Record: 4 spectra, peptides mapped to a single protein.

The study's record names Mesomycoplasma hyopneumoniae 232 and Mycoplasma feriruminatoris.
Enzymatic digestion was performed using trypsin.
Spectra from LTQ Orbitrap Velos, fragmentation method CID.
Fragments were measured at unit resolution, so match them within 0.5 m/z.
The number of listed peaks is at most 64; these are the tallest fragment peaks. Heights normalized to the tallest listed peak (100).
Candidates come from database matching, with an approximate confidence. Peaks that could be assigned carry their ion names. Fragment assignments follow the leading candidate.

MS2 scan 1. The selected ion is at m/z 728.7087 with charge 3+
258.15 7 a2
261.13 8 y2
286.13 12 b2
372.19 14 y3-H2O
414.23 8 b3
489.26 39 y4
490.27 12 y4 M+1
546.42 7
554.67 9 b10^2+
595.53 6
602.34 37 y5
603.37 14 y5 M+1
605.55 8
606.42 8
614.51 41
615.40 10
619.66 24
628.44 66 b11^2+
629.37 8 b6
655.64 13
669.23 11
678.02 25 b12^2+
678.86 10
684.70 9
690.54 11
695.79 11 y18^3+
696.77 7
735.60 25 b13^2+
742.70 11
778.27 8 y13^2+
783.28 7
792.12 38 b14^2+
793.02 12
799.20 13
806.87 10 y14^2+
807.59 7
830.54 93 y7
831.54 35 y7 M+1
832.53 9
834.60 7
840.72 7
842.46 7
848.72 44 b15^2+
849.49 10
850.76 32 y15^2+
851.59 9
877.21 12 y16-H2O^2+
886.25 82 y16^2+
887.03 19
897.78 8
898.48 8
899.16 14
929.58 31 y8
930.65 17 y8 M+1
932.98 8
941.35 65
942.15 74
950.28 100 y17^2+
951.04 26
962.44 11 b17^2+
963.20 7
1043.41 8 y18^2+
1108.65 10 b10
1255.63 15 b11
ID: VWQASGHLDNFVDLLVENK (prob. 99%)

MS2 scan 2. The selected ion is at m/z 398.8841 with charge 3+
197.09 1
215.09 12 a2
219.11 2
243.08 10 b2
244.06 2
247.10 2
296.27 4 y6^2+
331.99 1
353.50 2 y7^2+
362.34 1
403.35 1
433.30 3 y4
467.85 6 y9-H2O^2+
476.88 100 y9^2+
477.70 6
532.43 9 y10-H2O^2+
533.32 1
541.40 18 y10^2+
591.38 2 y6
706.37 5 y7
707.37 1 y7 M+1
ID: LEFVDSATGKK (prob. 99%)

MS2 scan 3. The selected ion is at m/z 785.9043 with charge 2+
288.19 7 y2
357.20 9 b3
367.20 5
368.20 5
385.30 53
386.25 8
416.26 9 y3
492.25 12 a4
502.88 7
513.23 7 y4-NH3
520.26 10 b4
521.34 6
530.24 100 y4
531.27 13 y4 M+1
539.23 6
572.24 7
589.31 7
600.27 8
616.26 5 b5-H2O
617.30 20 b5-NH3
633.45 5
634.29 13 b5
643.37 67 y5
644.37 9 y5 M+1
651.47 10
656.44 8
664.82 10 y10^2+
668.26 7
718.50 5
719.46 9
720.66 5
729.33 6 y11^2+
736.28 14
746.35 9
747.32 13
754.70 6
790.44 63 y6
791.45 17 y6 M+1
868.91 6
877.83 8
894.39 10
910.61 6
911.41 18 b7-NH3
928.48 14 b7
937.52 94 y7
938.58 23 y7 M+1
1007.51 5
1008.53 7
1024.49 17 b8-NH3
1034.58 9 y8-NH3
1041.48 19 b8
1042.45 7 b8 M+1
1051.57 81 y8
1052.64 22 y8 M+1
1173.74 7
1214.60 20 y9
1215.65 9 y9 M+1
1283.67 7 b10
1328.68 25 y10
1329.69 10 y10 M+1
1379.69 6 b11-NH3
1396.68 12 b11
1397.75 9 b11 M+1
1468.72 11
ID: IENYNFFINQLR (prob. 99%)

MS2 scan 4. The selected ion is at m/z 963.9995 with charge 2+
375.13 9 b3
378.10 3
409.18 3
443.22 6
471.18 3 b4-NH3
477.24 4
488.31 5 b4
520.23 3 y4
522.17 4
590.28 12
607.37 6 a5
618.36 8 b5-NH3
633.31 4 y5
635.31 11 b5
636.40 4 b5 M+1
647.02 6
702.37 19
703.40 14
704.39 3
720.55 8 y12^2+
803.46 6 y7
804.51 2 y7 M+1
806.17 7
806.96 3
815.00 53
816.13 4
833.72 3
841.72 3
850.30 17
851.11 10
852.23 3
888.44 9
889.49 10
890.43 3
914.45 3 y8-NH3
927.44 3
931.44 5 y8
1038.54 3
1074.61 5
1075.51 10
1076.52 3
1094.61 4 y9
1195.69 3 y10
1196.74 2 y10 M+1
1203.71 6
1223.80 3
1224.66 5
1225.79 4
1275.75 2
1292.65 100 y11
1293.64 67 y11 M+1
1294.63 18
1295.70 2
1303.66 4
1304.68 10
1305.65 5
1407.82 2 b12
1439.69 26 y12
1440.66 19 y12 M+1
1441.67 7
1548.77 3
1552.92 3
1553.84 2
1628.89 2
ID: FNLLFPTYQGIIEDEK (prob. 99%)

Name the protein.
glycine--tRNA ligase (glyS, Q601Z0, Mesomycoplasma hyopneumoniae).

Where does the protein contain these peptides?
IENYNFFINQLR (4-15), VWQASGHLDNFVDLLVENK (75-93), FNLLFPTYQGIIEDEK (145-160), LEFVDSATGKK (307-317).

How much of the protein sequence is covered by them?
Residues covered: 58; residues in the protein: 455; coverage: 13%.